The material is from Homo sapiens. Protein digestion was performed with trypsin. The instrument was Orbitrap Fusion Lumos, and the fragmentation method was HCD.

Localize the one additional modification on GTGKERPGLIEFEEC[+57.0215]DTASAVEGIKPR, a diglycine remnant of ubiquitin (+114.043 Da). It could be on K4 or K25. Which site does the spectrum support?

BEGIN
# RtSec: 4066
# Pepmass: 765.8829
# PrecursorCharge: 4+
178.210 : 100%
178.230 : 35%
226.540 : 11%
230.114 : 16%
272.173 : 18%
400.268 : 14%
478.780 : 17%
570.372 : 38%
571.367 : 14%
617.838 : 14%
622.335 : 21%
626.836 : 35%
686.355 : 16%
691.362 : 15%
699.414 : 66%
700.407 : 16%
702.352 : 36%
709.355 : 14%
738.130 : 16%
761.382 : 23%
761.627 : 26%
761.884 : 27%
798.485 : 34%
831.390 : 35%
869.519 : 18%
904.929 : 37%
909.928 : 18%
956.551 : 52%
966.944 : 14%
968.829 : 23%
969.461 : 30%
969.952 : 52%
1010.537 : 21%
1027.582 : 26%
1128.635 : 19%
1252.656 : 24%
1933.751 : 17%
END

A fit to y5 at 570.372, y6 at 699.414 and y9 at 956.551 is obtained with K4 and not with K25. The modified residue is K4: GTGK[+114.0429]ERPGLIEFEEC[+57.0215]DTASAVEGIKPR.

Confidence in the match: 99%
Annotated peaks: 230.11 is int. ASA; 272.17 is y2; 400.27 is y3; 478.78 is y9(2+); 570.37 is y5; 617.84 is b11-H2O(2+); 622.34 is y12(2+); 626.84 is b11(2+); 691.36 is b12-H2O(2+); 699.41 is y6; 702.35 is y13(2+); 761.38 is parent-H2O(4+); 761.63 is parent-NH3(4+); 761.88 is parent-NH3(4+) M+1; 798.49 is y7; 831.39 is y15(2+); 869.52 is y8; 904.93 is y16(2+); 956.55 is y9; 966.94 is b16(2+); 969.46 is y17(2+); 1010.54 is b9; 1027.58 is y10; 1128.64 is y11; 1252.66 is b11